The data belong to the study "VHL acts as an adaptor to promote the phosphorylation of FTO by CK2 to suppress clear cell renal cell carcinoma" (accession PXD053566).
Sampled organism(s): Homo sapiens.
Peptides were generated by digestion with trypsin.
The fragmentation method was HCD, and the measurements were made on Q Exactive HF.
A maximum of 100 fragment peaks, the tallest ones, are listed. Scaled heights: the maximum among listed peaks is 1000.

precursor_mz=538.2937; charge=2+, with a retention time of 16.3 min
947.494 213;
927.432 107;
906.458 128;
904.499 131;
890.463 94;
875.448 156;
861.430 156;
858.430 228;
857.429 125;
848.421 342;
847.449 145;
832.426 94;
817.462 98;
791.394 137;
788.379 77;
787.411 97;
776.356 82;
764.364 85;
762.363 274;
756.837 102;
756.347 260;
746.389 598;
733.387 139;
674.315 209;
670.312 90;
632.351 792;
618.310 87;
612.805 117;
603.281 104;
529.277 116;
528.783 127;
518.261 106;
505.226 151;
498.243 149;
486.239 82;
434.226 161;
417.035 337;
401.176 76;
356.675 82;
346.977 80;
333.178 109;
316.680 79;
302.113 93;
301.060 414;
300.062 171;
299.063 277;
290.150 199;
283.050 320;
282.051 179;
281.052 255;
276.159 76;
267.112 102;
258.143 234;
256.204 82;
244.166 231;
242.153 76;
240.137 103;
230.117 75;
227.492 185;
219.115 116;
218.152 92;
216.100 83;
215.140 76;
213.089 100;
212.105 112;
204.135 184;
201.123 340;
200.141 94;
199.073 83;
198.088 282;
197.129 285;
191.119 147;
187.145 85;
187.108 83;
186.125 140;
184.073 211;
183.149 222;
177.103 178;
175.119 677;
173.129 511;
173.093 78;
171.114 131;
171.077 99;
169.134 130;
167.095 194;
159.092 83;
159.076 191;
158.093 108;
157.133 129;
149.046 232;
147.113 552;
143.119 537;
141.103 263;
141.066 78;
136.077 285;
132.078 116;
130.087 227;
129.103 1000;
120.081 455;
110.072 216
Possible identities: {"KVDWLTE(+57.02)K": "35%"}
Precursor neutral mass: 1074.573 Da
Explained peaks:
* 129.103 = y1-H2O
* 147.113 = y1
* 848.421 = y6
* 130.087 = y1-NH3
* 947.494 = y7
* 434.226 = y3
* 733.387 = y5
* 529.277 = b4
* 333.178 = y2
* 159.092 = W immonium